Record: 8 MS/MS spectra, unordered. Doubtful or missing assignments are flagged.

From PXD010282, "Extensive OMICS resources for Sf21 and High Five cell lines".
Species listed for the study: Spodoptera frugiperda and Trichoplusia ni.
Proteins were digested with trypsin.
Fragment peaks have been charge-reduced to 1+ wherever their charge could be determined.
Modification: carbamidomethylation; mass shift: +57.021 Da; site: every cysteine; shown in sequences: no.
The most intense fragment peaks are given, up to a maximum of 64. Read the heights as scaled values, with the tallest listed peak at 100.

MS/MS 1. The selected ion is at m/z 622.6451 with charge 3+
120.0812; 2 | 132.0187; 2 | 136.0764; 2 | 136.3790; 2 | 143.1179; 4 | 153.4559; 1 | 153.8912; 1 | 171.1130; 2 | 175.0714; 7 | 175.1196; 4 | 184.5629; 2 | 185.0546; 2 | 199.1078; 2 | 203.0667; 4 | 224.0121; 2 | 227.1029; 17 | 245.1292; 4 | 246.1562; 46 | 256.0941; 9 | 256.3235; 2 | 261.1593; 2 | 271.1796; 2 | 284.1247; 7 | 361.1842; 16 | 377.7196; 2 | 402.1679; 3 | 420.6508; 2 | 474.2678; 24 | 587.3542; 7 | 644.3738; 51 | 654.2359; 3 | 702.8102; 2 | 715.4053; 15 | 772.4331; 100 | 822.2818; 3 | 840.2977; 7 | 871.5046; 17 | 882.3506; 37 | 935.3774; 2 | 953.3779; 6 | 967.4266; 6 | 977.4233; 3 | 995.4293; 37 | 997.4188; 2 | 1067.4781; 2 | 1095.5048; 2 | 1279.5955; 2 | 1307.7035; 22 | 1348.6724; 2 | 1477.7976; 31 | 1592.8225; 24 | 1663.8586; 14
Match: DSADGIATELVGAGLLDAR plus a sodium ion in place of a proton (+21.982 Da), site not determined
Estimated probability: 90%
Labelled peaks:
143.1179 → internal GI-CO
171.1130 → internal GI
175.0714 → a(2)
175.1196 → y(1)
185.0546 → b(2)-H2O
203.0667 → b(2)
246.1562 → y(2)
256.0941 → b(3)-H2O
361.1842 → y(3)
377.7196 → y(8)-H2O++
474.2678 → y(4)
587.3542 → y(5)
644.3738 → y(6)
715.4053 → y(7)
772.4331 → y(8)
871.5046 → y(9)
882.3506 → b(9)
977.4233 → b(10)-H2O
995.4293 → b(10)
1279.5955 → b(14)
1307.7035 → y(13)
1477.7976 → y(15)
1592.8225 → y(16)
1663.8586 → y(17)

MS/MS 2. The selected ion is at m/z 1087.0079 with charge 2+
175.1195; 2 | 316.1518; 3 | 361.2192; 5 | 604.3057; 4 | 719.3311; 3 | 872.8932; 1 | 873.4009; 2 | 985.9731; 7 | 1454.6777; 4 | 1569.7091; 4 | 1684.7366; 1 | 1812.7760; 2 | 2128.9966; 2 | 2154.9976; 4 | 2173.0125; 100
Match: SDLIPMFVTLAEDDQDSVR + a sodium ion in place of a proton (+21.982 Da) (site open)
Estimated probability: 40%
Labelled peaks:
175.1195 → y(1)
316.1518 → b(3)
361.2192 → y(3)
604.3057 → y(5)
719.3311 → y(6)
872.8932 → y(15)++
873.4009 → y(15)++ 13C
985.9731 → y(17)++
1454.6777 → b(13)
1569.7091 → b(14)
1812.7760 → b(16)
2173.0125 → precursor

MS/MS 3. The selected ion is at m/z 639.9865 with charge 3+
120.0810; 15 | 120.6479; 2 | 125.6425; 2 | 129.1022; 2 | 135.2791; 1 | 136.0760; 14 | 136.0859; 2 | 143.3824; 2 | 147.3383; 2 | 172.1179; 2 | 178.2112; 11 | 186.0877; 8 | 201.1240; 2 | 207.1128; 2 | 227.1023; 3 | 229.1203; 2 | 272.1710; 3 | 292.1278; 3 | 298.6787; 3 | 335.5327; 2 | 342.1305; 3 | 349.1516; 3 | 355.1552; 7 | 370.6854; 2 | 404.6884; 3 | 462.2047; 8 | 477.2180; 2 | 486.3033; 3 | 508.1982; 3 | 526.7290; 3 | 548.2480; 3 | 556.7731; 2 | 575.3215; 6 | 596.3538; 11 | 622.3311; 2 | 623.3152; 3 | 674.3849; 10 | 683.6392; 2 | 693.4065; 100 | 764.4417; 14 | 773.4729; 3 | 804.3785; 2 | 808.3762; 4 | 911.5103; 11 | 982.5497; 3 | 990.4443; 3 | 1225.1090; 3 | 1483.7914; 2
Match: (carb)-AAYQAETGTAFAPPVQPR
Estimated probability: 85%
Elemental formula: C85H128N24O27
Cleavages seen: 9 of 17
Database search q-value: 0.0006
Species: Trichoplusia ni
Labelled peaks:
120.0810 → immonium F
136.0760 → immonium Y
186.0877 → b(2)
272.1710 → y(2)
292.1278 → internal YQ
298.6787 → y(5)++
349.1516 → b(3)
548.2480 → b(5)
596.3538 → y(5)
693.4065 → y(6)
764.4417 → y(7)
911.5103 → y(8)
982.5497 → y(9)

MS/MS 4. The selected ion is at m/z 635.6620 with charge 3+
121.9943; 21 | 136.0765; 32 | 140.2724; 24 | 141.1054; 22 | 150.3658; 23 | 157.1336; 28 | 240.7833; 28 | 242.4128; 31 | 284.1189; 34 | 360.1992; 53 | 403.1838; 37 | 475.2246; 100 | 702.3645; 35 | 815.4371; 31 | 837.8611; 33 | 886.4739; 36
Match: DSVTPTYALAALNIN(deam)NAR
Estimated probability: 85%
Elemental formula: C82H133N23O29
Cleavages seen: 5 of 17
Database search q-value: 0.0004
Species: Trichoplusia ni
Labelled peaks:
136.0765 → immonium Y
360.1992 → y(3)
403.1838 → b(4)
475.2246 → y(4)
815.4371 → y(7)
886.4739 → y(8)

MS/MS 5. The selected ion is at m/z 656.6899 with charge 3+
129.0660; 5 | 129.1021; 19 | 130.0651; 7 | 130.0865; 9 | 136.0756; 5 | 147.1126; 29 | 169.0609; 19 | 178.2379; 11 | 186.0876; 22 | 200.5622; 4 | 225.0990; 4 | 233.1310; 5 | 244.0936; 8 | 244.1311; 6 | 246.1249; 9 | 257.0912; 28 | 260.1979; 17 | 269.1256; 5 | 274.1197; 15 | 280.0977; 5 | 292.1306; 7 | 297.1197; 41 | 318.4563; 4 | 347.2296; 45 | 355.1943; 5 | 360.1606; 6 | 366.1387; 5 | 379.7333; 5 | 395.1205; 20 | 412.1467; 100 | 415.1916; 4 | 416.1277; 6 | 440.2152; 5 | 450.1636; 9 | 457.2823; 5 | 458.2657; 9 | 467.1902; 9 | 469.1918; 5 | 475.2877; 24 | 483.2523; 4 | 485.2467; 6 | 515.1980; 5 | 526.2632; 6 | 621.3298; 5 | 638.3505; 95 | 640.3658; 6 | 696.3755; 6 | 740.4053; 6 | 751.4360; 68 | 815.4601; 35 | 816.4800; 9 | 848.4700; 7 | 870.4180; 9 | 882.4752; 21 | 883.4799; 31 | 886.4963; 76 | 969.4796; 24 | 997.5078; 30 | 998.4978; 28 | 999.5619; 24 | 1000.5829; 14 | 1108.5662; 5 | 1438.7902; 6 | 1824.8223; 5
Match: AW(ox)AGKPENVLAGQQELIK
Estimated probability: 40%
Labelled peaks:
129.1021 → y(1)-H2O
130.0865 → y(1)-NH3
147.1126 → y(1)
246.1249 → a(2)
260.1979 → y(2)
274.1197 → b(2)
440.2152 → internal PENV
485.2467 → b(9)++
815.4601 → y(7)
870.4180 → b(8)
886.4963 → y(8)
969.4796 → b(9)
1438.7902 → y(13)

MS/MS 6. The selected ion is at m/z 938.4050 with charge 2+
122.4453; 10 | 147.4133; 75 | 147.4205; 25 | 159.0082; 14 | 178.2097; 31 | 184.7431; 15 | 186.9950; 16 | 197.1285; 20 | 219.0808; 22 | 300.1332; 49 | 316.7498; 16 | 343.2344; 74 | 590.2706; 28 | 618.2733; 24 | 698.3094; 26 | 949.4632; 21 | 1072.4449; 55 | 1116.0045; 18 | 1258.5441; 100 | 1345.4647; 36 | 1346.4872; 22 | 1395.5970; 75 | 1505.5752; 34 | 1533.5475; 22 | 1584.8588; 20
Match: MSVYHWSMEGDSTPVK with a sodium ion in place of a proton (+21.982 Da); the site is not settled
Estimated probability: 40%
Labelled peaks:
197.1285 → internal PV
219.0808 → b(2)
300.1332 → b(3)-H2O
343.2344 → y(3)
618.2733 → b(5)
698.3094 → y(12)++
1258.5441 → y(11)
1395.5970 → y(12)

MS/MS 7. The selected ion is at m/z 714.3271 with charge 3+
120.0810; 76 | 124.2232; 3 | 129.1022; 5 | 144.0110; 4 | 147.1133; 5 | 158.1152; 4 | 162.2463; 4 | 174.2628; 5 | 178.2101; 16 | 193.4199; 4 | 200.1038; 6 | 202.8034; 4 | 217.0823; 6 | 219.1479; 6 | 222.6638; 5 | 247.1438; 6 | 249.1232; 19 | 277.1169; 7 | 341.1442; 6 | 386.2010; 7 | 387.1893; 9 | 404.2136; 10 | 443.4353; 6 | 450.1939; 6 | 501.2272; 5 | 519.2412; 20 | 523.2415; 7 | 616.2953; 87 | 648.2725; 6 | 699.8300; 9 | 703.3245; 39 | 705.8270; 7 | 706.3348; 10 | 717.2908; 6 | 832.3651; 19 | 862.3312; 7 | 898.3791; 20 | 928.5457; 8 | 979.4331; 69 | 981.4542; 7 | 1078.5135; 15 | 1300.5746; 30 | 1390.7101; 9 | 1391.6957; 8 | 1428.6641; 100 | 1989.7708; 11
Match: AQDNADTVTFVFESPN(deam)QEK
Estimated probability: 99%
Elemental formula: C92H137N23O36
Cleavages seen: 9 of 18
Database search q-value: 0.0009
Labelled peaks:
120.0810 → immonium F
129.1022 → y(1)-H2O
147.1133 → y(1)
200.1038 → b(2)
217.0823 → internal DT
219.1479 → internal FV-CO
247.1438 → internal FV
249.1232 → internal TF
277.1169 → internal FE
341.1442 → internal PN(deam)Q
386.2010 → y(3)-H2O
387.1893 → y(3)-NH3
404.2136 → y(3)
501.2272 → y(4)-H2O
519.2412 → y(4)
616.2953 → y(5)
703.3245 → y(6)
832.3651 → y(7)
898.3791 → b(9)-H2O
979.4331 → y(8)
1078.5135 → y(9)

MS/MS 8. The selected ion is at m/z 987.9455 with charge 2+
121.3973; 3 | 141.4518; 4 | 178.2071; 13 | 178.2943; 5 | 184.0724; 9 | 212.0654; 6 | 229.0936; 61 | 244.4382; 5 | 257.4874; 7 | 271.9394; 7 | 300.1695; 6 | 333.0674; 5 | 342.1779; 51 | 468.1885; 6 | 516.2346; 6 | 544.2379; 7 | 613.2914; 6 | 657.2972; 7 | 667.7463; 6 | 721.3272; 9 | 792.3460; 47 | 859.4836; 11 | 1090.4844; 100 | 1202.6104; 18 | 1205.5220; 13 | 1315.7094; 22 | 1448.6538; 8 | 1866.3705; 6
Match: NNIWELDPSNPDNN(deam)GFK
Estimated probability: 70%
Next best: NNIWELDPSNPDN(deam)NGFK [20%]
Species: Trichoplusia ni
Labelled peaks, taking the likeliest candidate:
212.0654 → b(2)-NH3
229.0936 → b(2)
300.1695 → internal IW
342.1779 → b(3)
544.2379 → internal WELD
657.2972 → b(5)
792.3460 → y(7)
1090.4844 → y(10)
1205.5220 → y(11)